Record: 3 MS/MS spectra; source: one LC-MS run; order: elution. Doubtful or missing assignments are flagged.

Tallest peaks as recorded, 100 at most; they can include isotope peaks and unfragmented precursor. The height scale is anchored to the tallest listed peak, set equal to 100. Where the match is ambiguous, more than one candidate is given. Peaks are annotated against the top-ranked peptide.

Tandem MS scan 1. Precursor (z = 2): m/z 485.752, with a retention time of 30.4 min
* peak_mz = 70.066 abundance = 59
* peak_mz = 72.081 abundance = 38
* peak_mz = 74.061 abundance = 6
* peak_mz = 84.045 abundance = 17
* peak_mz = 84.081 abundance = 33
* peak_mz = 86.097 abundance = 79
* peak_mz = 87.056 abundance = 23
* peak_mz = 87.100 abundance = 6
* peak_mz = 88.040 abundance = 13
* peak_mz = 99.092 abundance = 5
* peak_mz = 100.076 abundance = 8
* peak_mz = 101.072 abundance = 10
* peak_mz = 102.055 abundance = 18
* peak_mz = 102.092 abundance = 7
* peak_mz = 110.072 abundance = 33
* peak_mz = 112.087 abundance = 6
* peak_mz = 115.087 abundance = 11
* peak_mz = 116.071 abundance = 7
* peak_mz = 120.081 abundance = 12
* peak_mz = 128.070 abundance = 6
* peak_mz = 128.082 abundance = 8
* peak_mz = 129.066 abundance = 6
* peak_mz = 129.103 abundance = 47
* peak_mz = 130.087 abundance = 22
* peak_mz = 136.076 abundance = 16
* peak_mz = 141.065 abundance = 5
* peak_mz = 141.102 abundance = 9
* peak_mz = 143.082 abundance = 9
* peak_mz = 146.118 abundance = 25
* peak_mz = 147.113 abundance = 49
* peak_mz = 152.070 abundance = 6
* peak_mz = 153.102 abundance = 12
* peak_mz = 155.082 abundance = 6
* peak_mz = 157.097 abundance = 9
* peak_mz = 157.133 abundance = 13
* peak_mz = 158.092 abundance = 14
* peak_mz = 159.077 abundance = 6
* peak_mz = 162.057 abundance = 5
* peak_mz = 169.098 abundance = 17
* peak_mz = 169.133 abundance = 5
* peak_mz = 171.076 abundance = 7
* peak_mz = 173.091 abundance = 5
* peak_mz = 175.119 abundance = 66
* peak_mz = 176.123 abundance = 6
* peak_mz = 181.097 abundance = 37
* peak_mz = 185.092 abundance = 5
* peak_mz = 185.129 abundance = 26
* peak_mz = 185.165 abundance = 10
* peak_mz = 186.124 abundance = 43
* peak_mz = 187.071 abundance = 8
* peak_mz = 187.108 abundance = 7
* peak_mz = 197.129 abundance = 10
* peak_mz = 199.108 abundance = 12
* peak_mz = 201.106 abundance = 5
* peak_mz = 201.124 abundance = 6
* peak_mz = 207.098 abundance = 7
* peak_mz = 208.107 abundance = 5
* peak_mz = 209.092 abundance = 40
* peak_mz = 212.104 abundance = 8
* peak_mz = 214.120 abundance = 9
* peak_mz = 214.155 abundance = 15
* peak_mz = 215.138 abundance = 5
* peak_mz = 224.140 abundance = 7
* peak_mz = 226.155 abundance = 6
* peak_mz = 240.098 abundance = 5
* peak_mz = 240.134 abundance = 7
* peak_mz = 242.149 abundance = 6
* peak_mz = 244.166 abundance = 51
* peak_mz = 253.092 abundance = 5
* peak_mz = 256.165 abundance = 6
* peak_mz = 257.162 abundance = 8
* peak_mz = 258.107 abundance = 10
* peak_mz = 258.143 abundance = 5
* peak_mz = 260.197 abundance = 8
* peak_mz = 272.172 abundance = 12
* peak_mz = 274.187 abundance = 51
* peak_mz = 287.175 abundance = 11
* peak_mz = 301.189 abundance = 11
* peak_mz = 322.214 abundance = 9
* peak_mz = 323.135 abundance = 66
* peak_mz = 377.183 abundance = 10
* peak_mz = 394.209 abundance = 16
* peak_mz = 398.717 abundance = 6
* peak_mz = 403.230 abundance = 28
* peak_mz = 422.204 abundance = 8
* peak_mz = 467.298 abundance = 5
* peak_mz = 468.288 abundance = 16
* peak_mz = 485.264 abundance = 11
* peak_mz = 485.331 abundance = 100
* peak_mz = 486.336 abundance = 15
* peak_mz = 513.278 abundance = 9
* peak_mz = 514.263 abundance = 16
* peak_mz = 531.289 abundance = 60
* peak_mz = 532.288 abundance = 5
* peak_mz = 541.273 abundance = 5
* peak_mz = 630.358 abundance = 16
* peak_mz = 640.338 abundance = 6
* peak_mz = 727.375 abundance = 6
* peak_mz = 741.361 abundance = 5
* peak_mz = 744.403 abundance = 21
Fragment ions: 175.119 y(1) +R, 274.187 y(2) +V, 403.230 y(3) +E, 531.289 y(4) +Q, 630.358 y(5) +V, 744.403 y(6) +N, 158.092 y(1)-NH3, 257.162 y(2)-NH3, 513.278 y(4)-H2O, 514.263 y(4)-NH3, 727.375 y(6)-NH3, 209.092 b(2)-H2O, 323.135 b(3)-H2O, 422.204 b(4)-H2O, 102.055 a(1), 199.108 a(2), 70.066 imm. P, 72.081 imm. V, 84.045 imm. E-H2O, 87.056 imm. N, 101.072 imm. Q, 112.087 imm. R-NH3, 176.123 y(1)+i, 532.288 y(4)+i
Potential peptides:
#1 EPNVQEVR (confident, 98%)

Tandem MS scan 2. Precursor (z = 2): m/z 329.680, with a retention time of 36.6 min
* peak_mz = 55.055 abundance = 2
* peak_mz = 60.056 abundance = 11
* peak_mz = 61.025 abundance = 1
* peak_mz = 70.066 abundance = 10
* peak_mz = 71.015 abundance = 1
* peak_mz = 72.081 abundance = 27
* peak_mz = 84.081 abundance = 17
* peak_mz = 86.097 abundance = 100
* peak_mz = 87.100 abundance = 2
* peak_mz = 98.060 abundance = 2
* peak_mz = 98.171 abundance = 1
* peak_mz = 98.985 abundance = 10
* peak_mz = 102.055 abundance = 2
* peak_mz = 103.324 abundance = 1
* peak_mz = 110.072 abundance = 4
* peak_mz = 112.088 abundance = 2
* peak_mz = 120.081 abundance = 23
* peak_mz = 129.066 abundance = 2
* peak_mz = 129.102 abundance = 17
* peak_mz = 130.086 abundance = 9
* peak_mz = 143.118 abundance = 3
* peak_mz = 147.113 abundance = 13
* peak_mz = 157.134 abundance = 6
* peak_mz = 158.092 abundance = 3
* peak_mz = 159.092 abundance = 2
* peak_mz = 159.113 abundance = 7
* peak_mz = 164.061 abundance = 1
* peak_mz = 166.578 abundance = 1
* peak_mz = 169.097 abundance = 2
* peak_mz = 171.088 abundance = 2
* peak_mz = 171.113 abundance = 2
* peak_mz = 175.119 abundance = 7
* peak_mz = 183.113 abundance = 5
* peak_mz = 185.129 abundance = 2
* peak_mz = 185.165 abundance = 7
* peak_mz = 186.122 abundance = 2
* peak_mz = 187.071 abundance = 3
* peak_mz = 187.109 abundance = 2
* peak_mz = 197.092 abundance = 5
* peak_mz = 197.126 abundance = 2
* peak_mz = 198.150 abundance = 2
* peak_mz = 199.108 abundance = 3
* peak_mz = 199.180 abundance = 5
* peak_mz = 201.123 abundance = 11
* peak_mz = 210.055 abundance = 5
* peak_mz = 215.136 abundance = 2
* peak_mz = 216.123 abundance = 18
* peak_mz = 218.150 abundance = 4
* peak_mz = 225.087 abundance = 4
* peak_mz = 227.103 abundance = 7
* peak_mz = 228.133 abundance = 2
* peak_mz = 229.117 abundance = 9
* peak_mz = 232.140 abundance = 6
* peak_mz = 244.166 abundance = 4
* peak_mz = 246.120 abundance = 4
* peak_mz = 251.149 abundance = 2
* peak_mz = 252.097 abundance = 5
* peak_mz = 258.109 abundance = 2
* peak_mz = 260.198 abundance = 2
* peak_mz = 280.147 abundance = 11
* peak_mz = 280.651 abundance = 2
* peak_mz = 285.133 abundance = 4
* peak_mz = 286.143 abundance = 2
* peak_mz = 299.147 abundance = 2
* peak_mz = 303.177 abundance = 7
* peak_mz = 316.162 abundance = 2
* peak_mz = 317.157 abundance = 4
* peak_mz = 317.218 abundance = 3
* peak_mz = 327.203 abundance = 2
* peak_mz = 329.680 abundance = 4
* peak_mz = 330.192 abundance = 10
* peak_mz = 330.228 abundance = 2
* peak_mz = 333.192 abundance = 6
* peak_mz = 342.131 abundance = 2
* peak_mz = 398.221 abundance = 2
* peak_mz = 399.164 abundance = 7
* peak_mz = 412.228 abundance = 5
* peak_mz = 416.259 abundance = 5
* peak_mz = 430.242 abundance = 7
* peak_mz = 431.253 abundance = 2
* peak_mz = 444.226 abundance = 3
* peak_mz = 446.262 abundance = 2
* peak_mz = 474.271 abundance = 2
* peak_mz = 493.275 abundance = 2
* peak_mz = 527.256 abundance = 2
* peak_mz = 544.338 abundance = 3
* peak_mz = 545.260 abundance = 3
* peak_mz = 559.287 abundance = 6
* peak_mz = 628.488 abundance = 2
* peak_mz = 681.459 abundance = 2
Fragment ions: no ion series assigned
Potential peptides: no peptide assigned

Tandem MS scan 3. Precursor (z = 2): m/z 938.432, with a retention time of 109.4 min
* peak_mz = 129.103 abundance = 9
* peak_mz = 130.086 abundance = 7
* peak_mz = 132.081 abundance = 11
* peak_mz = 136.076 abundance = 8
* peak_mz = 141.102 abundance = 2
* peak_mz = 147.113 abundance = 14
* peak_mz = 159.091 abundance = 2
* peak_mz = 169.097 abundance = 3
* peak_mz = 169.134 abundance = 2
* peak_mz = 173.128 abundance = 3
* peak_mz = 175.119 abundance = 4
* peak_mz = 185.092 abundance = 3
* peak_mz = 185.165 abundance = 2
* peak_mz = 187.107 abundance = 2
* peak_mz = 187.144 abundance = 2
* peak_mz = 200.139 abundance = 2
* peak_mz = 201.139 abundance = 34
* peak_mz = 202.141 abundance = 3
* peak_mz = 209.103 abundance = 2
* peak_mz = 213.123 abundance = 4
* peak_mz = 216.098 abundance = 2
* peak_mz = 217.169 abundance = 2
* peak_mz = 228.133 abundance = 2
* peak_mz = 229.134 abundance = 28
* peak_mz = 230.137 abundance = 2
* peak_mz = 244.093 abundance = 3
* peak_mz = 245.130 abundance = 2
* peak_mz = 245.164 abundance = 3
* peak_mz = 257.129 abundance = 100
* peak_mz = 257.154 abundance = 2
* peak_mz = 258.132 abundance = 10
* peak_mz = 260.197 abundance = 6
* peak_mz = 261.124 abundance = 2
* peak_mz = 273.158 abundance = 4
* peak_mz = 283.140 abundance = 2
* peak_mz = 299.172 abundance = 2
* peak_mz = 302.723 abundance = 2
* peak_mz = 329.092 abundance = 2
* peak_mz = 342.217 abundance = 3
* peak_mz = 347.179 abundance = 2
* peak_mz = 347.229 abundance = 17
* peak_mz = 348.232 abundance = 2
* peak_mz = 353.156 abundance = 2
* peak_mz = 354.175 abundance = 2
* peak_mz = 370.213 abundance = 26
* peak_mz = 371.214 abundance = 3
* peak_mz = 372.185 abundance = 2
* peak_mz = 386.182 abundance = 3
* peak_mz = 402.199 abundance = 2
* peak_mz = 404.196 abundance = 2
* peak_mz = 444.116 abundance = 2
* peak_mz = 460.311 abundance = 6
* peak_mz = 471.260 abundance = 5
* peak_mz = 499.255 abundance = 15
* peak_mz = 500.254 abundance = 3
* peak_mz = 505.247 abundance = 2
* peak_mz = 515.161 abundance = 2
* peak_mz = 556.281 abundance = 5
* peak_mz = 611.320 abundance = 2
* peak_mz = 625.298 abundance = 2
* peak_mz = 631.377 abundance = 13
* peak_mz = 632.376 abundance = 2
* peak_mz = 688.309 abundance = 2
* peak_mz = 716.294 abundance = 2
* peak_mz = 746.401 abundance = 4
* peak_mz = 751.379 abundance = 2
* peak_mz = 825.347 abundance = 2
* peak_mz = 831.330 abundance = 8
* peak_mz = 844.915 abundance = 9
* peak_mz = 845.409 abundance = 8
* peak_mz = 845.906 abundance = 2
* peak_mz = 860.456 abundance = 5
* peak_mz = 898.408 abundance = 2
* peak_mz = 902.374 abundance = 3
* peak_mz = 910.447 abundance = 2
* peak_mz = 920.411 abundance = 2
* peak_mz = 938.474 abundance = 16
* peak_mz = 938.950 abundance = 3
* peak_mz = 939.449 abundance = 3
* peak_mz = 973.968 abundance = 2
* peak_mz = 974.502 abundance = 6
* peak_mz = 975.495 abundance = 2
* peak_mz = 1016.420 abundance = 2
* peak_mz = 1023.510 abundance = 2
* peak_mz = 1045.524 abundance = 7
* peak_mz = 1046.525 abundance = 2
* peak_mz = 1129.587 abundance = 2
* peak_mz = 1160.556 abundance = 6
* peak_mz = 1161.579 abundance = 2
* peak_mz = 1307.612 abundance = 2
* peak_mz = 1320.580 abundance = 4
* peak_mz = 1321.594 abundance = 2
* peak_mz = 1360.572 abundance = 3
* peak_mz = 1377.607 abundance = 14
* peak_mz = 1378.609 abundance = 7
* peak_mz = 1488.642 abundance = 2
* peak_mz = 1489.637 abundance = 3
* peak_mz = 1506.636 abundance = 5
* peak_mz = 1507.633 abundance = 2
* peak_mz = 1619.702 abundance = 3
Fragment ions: no ion series assigned
Potential peptides: unassigned

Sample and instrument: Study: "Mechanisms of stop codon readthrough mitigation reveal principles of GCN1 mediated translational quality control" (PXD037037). The study's record names Caenorhabditis elegans and Homo sapiens. Digested with trypsin. How were the spectra acquired? On Q Exactive HF, using HCD.